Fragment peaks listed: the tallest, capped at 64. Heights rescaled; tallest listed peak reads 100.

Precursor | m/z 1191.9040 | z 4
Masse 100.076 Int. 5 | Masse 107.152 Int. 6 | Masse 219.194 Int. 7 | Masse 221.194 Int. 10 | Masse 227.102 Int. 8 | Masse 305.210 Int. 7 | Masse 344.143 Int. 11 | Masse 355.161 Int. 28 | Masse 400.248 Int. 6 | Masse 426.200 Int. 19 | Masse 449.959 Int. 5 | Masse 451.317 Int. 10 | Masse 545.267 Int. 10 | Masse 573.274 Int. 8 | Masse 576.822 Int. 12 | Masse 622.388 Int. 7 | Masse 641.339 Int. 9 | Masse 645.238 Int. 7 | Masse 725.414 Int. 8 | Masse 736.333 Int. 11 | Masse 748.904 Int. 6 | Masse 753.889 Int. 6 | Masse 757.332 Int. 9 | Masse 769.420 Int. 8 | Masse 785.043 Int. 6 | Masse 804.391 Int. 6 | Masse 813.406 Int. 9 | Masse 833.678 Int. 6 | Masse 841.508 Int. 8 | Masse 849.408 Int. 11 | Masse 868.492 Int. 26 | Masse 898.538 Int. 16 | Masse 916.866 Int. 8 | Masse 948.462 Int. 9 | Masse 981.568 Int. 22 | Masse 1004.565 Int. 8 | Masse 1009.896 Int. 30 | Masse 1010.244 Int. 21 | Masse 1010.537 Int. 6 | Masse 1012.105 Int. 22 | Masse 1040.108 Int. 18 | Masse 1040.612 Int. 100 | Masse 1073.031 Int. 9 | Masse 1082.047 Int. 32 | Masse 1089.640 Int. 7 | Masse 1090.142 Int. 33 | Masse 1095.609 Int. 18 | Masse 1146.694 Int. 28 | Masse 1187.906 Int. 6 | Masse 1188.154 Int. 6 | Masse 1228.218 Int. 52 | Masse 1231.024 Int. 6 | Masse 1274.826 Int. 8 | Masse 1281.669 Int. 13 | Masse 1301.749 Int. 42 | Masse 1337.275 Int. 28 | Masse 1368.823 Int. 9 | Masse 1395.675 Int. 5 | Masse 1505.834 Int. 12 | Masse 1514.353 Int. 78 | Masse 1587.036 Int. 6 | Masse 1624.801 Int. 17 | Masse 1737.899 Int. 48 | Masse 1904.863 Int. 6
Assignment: (itraq8)-GFLM(ox)VLNGELDDLPEQAFYLVGNIDQAIAK(itraq8)AETLK(itraq8)
Chance of being right: 0.99
Not ruled out: none
Calculated mass: 4763.5864 Da
Precursor mass error: +0.1 ppm
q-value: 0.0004
Organism: Phaeodactylum tricornutum
Order not shown by the fragments: G1-L3, G8-E9, L10-D12, P14-Q16, N23-I24, D25-L34
What each peak is:
- internal PE, 227.10
- tag ion, 305.21
- internal LDD, 344.14
- internal PEQ, 355.16
- internal PEQA, 426.20
- y1, 451.32
- b3, 622.39
- internal PEQAFY, 736.33
- b4, 769.42
- b5, 868.49
- y11²⁺, 898.54
- b6, 981.57
- y22³⁺, 1009.90
- y13²⁺, 1012.11
- y14²⁺, 1040.61
- y15²⁺, 1090.14
- b7, 1095.61
- y16²⁺, 1146.69
- y17²⁺, 1228.22
- b9, 1281.67
- y18²⁺, 1301.75
- y19²⁺, 1337.28
- y22-NH3²⁺, 1505.83
- y22²⁺, 1514.35
- b12, 1624.80
- b13, 1737.90

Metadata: The sample analysed here came from Phaeodactylum tricornutum. Peptides were produced with trypsin as the protease. The peptides were measured on LTQ Orbitrap Velos.